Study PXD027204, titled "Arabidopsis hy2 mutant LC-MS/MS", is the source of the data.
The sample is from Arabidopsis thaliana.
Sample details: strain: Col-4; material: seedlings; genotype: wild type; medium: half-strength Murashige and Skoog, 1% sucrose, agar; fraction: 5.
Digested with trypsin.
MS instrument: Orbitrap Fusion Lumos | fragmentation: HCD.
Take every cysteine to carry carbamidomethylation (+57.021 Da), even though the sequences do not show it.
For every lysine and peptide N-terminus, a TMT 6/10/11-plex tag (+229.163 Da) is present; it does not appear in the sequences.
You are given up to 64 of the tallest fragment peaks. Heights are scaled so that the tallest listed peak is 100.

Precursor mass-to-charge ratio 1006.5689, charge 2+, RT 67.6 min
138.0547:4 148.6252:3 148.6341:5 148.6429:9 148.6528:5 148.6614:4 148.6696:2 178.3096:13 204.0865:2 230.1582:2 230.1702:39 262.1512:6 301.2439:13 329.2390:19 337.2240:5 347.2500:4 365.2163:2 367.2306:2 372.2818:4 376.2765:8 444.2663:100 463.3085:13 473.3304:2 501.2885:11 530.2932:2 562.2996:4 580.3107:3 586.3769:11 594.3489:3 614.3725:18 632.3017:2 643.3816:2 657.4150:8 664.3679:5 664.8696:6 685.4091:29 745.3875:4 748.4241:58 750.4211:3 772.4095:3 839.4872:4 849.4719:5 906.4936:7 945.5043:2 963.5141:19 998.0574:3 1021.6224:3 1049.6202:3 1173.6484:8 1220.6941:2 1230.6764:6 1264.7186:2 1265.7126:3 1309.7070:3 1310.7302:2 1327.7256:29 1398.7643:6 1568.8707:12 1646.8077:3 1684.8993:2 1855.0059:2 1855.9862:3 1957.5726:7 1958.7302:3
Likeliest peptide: VN(deam)GIAPGPIGGTPGMSK, very strong
Modified residues: deamidation on N2
Formula: C83[13C]8H152N20[15N]2O26S
Calculated mass: 2011.1178 Da
Error: +2.7 ppm
Precursor neutral mass: 2011.123 Da
Order not shown by the fragments: P8-I9, P13-G14
Fragment assignments: 230.1702 is tag ion; 301.2439 is a1; 329.2390 is b1; 365.2163 is internal PGPI; 376.2765 is y1; 444.2663 is b2; 463.3085 is y2; 501.2885 is b3; 530.2932 is y9-NH3^2; 586.3769 is a4; 594.3489 is y3; 614.3725 is b4; 657.4150 is a5; 664.3679 is y12^2; 664.8696 is y12^2 13C; 685.4091 is b5; 748.4241 is y5; 839.4872 is b7; 849.4719 is y6; 906.4936 is y7; 945.5043 is y8-H2O; 963.5141 is y8; 998.0574 is p-NH3^2; 1021.6224 is a9; 1049.6202 is b9; 1173.6484 is y10; 1230.6764 is y11; 1264.7186 is b12; 1265.7126 is b12 13C; 1309.7070 is y12-H2O; 1327.7256 is y12; 1398.7643 is y13; 1568.8707 is y15